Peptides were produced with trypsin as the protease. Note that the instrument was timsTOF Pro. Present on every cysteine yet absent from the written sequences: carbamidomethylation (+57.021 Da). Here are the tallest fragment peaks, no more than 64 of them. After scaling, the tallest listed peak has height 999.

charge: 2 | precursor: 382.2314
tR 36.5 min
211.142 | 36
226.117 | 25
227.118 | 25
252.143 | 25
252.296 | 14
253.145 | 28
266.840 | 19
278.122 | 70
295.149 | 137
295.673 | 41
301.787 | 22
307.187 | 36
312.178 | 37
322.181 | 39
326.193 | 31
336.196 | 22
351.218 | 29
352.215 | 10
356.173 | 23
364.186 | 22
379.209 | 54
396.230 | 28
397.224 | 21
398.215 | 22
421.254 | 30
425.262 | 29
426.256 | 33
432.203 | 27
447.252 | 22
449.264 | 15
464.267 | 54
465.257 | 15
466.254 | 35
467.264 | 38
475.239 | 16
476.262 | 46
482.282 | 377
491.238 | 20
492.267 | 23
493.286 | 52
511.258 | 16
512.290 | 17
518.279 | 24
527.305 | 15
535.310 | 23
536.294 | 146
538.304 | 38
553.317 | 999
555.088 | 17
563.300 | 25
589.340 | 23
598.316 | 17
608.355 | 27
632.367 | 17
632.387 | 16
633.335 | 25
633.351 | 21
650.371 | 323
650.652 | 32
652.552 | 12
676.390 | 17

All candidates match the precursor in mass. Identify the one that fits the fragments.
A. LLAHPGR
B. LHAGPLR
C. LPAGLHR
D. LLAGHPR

C. Per candidate, the matched b and y ions number 3 for A, 4 for B, 7 for C and 3 for D.

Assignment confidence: 0.99
Annotated peaks:
- 211.142: b2
- 226.117: int PAG
- 295.149: y2-17
- 312.178: y2
- 379.209: int AGLH
- 425.262: y3
- 465.257: y4-17
- 476.262: int PAGLH
- 482.282: y4
- 536.294: y5-17
- 553.317: y5
- 589.340: b6
- 633.351: y6-17
- 650.371: y6